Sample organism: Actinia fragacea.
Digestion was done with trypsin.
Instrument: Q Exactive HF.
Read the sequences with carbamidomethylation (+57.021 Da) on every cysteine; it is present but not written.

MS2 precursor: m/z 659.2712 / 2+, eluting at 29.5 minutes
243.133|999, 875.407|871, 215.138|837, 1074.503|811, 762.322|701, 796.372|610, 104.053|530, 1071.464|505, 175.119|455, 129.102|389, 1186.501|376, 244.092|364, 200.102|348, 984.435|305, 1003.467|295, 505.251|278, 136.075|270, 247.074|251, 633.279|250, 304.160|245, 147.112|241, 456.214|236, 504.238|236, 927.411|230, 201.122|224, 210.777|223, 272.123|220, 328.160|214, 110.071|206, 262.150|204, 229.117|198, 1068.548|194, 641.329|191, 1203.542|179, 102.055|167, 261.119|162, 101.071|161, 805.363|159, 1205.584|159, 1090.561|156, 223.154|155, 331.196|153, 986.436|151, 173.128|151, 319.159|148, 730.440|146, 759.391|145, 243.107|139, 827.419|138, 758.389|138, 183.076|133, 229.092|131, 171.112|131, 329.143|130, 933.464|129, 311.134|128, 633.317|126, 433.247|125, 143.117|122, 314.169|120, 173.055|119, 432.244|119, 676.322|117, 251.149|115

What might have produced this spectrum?
MDSGMYQCVAR
Assignment confidence: confident
Competing matches: n/a

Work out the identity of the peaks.
175.12 = y1, 505.25 = y4, 633.32 = y5, 796.37 = y6, 927.41 = y7, 984.44 = y8, 1071.46 = y9, 1186.50 = y10, 247.07 = b2, 101.07 = imm. Q, 104.05 = imm. M, 136.08 = imm. Y

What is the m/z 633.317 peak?
The peak at m/z 633.317 is assigned to y5, which represents the last 5 residues (QCVAR), charge 1+.

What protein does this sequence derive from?
Tyrosine-protein kinase receptor (LOC116295015, A0A6P8HTK6, Actinia tenebrosa), residues 472 to 482.

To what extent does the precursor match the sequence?
Referenced to the computed m/z of 659.2729, the error is -2.5 ppm.

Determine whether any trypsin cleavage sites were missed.
It has none.